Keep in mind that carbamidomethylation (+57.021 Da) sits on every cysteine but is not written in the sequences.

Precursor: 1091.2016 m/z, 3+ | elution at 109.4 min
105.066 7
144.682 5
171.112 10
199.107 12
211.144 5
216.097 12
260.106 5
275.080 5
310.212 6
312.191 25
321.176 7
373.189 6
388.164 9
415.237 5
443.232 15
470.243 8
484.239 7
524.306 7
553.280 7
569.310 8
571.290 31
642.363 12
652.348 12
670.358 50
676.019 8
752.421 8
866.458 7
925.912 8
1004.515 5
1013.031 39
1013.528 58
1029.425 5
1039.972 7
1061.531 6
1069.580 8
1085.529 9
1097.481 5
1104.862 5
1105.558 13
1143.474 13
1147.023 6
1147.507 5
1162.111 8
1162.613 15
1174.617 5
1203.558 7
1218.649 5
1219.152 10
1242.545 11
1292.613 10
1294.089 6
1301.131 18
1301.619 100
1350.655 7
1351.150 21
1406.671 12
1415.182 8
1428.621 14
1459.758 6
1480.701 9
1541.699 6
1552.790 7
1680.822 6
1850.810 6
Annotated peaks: y3 (321.18) | y4 (484.24) | y8 (1029.43) | y9 (1143.47) | y10 (1242.55) | y11 (1428.62) | y12 (1541.70) | y15 (1850.81) | y15^2 (925.91) | y17^2 (1039.97) | y18^2 (1097.48) | y19^2 (1147.02) | y20^2 (1203.56) | y22^2 (1301.62) | y23^2 (1351.15) | y24^2 (1415.18) | y25^2 (1480.70) | b2 (199.11) | b3 (312.19) | b4 (443.23) | b5 (571.29) | b6 (670.36) | y22-H2O^2 (1292.61) | y24-NH3^2 (1406.67) | b5-H2O (553.28) | b6-H2O (652.35) | a2 (171.11) | a4 (415.24) | a6 (642.36) | precursor-NH3^3 (1085.53) | PL internal (211.14) | MQ internal (260.11) | NC internal (275.08) | PVL internal (310.21) | LMQ internal (373.19) | PLMQ internal (470.24) | PVLVD internal (524.31) | PLMQV internal (569.31)
Candidate peptides:
- TPLMQVPVLVDLN[+0.9840]GN[+0.9840]HLWVNCEQQYSSK, probability 95%
Formula: C144H223N37O46S2; Monoisotopic mass: 3270.5689 Da; Bond coverage: 17 of 27; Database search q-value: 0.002; Precursor neutral mass: 3270.583 Da

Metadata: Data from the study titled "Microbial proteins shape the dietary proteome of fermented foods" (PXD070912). Sample conditions: material: tempeh; extract: SDS lysate, S-Trap tryptic peptides. The proteins were cleaved with trypsin. Spectra from Orbitrap Exploris 480, fragmentation method HCD.